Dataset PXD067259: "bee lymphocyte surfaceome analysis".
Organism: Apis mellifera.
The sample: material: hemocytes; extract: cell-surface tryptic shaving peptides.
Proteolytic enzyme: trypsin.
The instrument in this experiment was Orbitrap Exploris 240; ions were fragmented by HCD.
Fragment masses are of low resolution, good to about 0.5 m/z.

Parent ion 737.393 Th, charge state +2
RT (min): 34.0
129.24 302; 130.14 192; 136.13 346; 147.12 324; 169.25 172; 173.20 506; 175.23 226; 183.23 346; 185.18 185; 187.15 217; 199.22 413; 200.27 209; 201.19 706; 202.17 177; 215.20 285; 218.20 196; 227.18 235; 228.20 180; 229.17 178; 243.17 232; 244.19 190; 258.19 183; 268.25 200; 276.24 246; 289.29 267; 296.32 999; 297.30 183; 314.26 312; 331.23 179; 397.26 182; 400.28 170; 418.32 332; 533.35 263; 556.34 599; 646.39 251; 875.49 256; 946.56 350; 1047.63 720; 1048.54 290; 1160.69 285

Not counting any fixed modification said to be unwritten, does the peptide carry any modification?
Nope.

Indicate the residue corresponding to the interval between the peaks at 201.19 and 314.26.
Peak-to-peak difference 113.07; matches leucine or isoleucine (L/I), residue mass 113.08.

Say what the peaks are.
y1 at 147.12, y2 at 218.20, y3 at 289.29, y4 at 418.32, y5 at 533.35, y6 at 646.39, y8 at 875.49, y9 at 946.56, y10 at 1047.63, y11 at 1160.69, b2 at 201.19, b3 at 314.26, y1-H2O at 129.24, y4-H2O at 400.28, b2-H2O at 183.23, b3-H2O at 296.32, a2 at 173.20, y10 isotope at 1048.54

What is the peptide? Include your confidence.
LSIITANDLDEAAK, probability 99%

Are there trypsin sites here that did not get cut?
Zero.

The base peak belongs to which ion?
mz=296.32; ion=b3-H2O; description=the first 3 residues (LSI), charge 1+ after loss of water

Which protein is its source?
Succinate--CoA ligase [GDP-forming] subunit beta, mitochondrial (LOC725169, A0A7M7L8V2), residues 1620 to 1633.

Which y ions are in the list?
y1, y2, y3, y4, y5, y6, y8, y9, y10 and y11.